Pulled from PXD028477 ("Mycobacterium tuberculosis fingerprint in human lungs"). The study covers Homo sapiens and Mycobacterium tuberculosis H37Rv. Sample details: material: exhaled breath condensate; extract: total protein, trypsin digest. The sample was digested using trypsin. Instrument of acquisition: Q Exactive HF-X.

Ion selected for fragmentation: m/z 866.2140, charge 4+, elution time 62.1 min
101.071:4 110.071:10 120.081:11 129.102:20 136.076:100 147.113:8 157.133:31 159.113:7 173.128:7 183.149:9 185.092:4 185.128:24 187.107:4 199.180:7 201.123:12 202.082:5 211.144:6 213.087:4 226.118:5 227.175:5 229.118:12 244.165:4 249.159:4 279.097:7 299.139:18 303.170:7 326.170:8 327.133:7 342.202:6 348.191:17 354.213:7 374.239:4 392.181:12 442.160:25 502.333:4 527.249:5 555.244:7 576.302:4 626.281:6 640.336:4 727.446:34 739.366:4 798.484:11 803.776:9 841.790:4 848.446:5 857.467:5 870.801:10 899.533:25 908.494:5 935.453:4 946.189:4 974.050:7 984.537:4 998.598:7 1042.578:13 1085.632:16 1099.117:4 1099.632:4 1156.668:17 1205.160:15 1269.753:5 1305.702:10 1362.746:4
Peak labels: 147.113 y1 +K | 374.239 y3 +NL | 502.333 y4 +K | 727.446 y6 +PQ | 798.484 y7 +A | 899.533 y8 +T | 998.598 y9 +V | 1085.632 y10 +S | 1156.668 y11 +A | 1269.753 y12 +L | 974.050 y18 2+ | 1042.578 y19 2+ +H | 1099.117 y20 2+ +I | 1205.160 y22 2+ +PD | 803.776 y22 3+ | 841.790 y23 3+ +N | 1305.702 y24 2+ +S | 870.801 y24 3+ | 908.494 y25 3+ +I | 946.189 y26 3+ +L | 984.537 y27 3+ +D | 185.128 b2 +AL | 348.191 b3 +Y | 626.281 b5 +YD | 739.366 b6 +L | 129.102 y1-H2O | 157.133 a2 | 159.113 internal SV-CO | 173.128 internal IS-CO | 185.092 internal PD-CO | 187.107 internal SV | 199.180 internal LI-CO | 201.123 internal IS | 202.082 internal SN | 213.087 internal PD | 226.118 internal PQ | 227.175 internal LI | 229.118 internal DL | 279.097 internal YD | 299.139 internal YY-CO | 326.170 internal PDI | 327.133 internal YY | 342.202 internal DLI | 354.213 internal PQK | 392.181 internal YDL | 442.160 internal YYD | 555.244 internal LYYD | 101.071 imm Q | 110.071 imm H | 136.076 imm Y
First choice: ALYYDLISNPDIHGTYKDLLASVTAPQKNLK
ID confidence: confident, 99%
Modified residues: none; Calculated monoisotopic mass: 3460.8242 Da; Precursor error: +0.8 ppm; Share of listed intensity explained: 89%; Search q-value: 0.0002; Protein: Pigment epithelium-derived factor (SERPINF1, Q95121); Observed mass: 3460.827 Da; Order not fixed by the main ion series: A1-L2, P10-D11, G14-L19, P26-Q27, N29-L30